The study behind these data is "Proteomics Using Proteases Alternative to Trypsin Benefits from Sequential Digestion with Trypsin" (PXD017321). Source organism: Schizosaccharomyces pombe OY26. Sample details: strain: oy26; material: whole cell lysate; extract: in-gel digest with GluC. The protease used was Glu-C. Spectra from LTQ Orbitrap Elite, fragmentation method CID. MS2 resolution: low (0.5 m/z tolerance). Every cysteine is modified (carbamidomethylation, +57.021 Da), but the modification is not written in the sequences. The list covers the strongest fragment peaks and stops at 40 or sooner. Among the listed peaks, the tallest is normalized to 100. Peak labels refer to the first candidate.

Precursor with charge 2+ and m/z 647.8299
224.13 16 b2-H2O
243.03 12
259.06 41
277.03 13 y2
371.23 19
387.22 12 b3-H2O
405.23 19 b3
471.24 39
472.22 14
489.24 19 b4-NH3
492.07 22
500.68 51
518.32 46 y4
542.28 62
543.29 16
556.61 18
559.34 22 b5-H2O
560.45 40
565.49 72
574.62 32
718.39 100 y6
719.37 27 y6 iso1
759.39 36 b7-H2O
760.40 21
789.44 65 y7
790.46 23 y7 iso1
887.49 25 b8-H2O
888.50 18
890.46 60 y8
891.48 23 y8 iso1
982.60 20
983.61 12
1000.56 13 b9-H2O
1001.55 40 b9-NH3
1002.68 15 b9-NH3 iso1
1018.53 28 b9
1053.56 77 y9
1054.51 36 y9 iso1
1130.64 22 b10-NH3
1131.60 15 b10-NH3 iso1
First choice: QLYTAAEKIEE
Confidence: 50%
Competing matches: QIYTAAEKIEE 50%
Leucine and isoleucine cannot be told apart here.
Measured neutral mass: 1293.645 Da